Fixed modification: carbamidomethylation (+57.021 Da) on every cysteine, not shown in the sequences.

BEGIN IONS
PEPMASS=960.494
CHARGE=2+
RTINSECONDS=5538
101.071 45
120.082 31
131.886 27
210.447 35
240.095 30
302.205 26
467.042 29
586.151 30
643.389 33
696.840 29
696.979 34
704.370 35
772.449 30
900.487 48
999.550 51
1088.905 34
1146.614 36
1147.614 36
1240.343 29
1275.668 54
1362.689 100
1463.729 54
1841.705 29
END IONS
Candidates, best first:
1. ISQQTSEFVQEAANVLR: 90%
Mods: none
Calculated monoisotopic mass: 1918.9749 Da
Matched intensity: 55%
Bonds covered: 7 of 16
Neutral mass: 1918.973 Da
Assigned peaks: y(6) = 643.389, y(8) +QE = 900.487, y(9) +V = 999.550, y(10) +F = 1146.614, y(11) +E = 1275.668, y(12) +S = 1362.689, y(13) +T = 1463.729, imm Q = 101.071, imm F = 120.082, y(10) 13C = 1147.614

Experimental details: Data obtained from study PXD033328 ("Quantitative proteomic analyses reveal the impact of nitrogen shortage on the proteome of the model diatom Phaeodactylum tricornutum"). Sampled organism(s): Phaeodactylum tricornutum. Experimental condition: strain: Pt1 CCMP2561; material: cells; time: 7 days. The digestion used trypsin. Fragmentation was carried out by HCD, with Q Exactive HF as the instrument.